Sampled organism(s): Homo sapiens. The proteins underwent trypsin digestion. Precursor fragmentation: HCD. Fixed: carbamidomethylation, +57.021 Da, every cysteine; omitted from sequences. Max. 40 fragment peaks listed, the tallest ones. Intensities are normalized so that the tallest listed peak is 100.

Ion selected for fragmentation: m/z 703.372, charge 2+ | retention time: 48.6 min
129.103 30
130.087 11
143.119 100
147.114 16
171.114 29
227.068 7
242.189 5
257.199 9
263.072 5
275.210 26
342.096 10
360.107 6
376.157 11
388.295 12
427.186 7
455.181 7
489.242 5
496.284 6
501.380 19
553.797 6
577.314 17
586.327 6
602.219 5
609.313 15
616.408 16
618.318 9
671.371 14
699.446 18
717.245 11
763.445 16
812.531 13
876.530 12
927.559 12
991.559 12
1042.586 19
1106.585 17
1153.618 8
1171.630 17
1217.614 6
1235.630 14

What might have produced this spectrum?
GIEDDLM(ox)DLIKK
Posterior probability: 0.99

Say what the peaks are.
129.103	y1-H2O
130.087	y1-NH3
143.119	a2
147.114	y1
171.114	b2
242.189	internal IK
257.199	y2-H2O
263.072	internal M(ox)D
275.210	y2
342.096	internal EDD-H2O
360.107	internal EDD
376.157	internal DLM(ox)
388.295	y3
489.242	internal LM(ox)DL
496.284	y8++
501.380	y4
553.797	y9++
609.313	y10-H2O++
616.408	y5
618.318	y10++
671.371	parent-CH4SO++
699.446	y6-CH4SO
763.445	y6
812.531	y7-CH4SO
876.530	y7
927.559	y8-CH4SO
991.559	y8
1042.586	y9-CH4SO
1106.585	y9
1171.630	y10-CH4SO
1217.614	y10-H2O
1235.630	y10

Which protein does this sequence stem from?
Serine/threonine-protein phosphatase CPPED1 (CPPED1, Q9BRF8), residues 302 to 313.

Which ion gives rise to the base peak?
Peak m/z 143.119 -> a2: the first 2 residues (GI), charge 1+, minus CO.